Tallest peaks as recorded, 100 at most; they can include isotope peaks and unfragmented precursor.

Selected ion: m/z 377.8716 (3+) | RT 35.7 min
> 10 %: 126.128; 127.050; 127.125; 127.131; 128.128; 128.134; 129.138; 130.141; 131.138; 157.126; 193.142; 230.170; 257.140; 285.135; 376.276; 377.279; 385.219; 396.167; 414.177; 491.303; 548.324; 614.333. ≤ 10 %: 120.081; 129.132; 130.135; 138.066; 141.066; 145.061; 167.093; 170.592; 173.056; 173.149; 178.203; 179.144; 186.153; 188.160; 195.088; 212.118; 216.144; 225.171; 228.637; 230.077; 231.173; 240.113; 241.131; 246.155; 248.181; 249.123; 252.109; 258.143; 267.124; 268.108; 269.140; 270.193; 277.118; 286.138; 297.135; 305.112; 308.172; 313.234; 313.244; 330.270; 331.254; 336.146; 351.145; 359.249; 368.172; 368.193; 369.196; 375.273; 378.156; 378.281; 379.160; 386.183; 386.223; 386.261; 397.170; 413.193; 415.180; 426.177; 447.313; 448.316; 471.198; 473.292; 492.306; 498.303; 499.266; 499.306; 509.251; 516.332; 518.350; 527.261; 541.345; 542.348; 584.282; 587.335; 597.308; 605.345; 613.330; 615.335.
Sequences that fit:
#1 HFELGGDK[+229.1629] 0.98
Modified residues: a TMT 6/10/11-plex tag on K8 | Chemical formula: C48[13C]4H79N12[15N]O15 | Calculated monoisotopic mass: 1130.5923 Da | Precursor error: +0.6 ppm | Bonds covered: 5 of 7 | Measured neutral mass: 1130.593 Da
Peaks accounted for:
491.30 → y2
246.16 → y2++
548.32 → y3
605.35 → y4
285.14 → b2
414.18 → b3
527.26 → b4
584.28 → b5
359.25 → y1-NH3
473.29 → y2-H2O
587.34 → y4-H2O
267.12 → b2-H2O
396.17 → b3-H2O
509.25 → b4-H2O
257.14 → a2
386.18 → a3
499.27 → a4
145.06 → internal GD-CO
173.06 → internal GD
230.08 → internal GGD
249.12 → internal FE-CO
277.12 → internal FE
120.08 → Imm-F
230.17 → tag ion
126.13 → tag reporter
127.13 → tag reporter
127.13 → tag reporter
128.13 → tag reporter
128.13 → tag reporter
129.13 → tag reporter
129.14 → tag reporter
130.14 → tag reporter
130.14 → tag reporter
131.14 → tag reporter
231.17 → tag ion isotope
258.14 → a2 isotope
286.14 → b2 isotope
397.17 → b3-H2O isotope
415.18 → b3 isotope
492.31 → y2 isotope

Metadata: This one is from Mus musculus. Recorded for this sample: run type: fraction series; material: liver; genotype: Hlcs floxed; time: 24 h fasted; tmt mix: eGFP-injected control and iCre-injected Hlcs liver knockout; fraction: 23. The digest was prepared with trypsin. Instrument: Orbitrap Fusion Lumos; fragmentation: HCD.